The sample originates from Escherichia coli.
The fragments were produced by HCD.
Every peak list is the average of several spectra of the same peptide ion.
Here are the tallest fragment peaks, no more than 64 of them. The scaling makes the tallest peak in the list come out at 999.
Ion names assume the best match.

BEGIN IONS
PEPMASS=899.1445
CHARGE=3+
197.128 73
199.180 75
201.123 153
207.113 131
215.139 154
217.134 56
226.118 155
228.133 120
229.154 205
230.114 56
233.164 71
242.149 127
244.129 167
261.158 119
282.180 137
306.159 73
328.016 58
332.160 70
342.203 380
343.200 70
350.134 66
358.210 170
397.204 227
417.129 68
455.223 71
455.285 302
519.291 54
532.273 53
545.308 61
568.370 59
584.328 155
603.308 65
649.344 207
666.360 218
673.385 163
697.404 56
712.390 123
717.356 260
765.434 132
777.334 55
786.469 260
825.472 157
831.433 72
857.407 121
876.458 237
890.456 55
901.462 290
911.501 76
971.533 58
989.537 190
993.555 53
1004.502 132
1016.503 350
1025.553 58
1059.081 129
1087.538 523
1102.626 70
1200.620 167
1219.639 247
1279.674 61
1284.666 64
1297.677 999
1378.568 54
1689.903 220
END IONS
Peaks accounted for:
y12: 1297.677
y10: 1087.538
b3: 342.203
y9: 1016.503
b4: 455.285
y8: 901.462
y6: 717.356
int PIAD: 397.204
y12++: 649.344
y11: 1200.620
a2: 201.123
int PIA: 282.180
int AGL: 242.149
int LN: 228.133
int PAY: 332.160
y5: 603.308
y12-H2O: 1279.674
b5: 568.370
b6: 697.404
y4: 532.273
Plausible peptides:
#1 IDILLEQ(+0.98)PAYAGLPIADALNAELDR - almost certain
Formula: C121H195N29O40 | Calculated mass: 2694.4116 Da | Organism: Escherichia coli | Order taken from the database: I1-I3, Q7-L13, A18-L19, E22-R25